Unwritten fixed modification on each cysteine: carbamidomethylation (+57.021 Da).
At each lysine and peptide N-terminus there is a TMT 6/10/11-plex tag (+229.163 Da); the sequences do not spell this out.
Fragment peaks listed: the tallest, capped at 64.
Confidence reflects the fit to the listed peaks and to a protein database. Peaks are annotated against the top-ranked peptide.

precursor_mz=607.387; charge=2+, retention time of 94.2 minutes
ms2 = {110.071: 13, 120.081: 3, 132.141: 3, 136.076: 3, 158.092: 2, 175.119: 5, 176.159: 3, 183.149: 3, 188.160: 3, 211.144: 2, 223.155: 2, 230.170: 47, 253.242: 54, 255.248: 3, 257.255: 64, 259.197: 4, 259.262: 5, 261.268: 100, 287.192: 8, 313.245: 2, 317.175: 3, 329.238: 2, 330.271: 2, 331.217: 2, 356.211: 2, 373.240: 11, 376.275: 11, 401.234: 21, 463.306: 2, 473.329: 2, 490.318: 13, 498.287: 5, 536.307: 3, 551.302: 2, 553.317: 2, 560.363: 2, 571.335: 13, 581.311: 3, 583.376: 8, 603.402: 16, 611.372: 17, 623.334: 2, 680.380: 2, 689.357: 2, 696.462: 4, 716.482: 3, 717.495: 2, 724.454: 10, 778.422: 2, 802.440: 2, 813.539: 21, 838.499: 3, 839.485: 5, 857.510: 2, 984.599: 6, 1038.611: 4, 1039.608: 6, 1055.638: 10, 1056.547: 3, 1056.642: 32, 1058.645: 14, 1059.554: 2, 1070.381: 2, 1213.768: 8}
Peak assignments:
376.28: y1 +K
490.32: y2 +N
603.40: y3 +L
716.48: y4 +L
813.54: y5 +P
287.19: b1 +G
401.23: b2 +N
498.29: b3 +P
611.37: b4 +L
724.45: b5 +L
838.50: b6 +N
259.20: a1
373.24: a2
583.38: a4
696.46: a5
1213.77: precursor
230.17: intact tag
Interpretation: GNPLLNK
Confidence: very strong, 99%
Modified residues: only the fixed ones | Matched intensity: 34% | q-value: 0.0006 | Protein: Protein CWC15 (MGAL_10B017151, A0A8B6DKK5) | Taxon: Mytilus galloprovincialis | Precursor neutral mass: 1212.759 Da | Stretches of unproven order: none

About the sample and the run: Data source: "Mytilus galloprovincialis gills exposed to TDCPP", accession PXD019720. Sample species: Mytilus galloprovincialis. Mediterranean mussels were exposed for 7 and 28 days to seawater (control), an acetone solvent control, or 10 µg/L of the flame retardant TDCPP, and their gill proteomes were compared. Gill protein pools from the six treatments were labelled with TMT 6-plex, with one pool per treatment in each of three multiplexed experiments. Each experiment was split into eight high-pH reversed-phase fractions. Recorded for this sample: run type: fraction series; material: gills; mixed conditions: control, solvent control (acetone) and TDCPP 10 µg/L at 7 and 28 days; extract: high pH reversed-phase peptide fraction; fraction: fraction 7. The proteins were cleaved with trypsin. The spectra were recorded on LTQ Orbitrap Elite.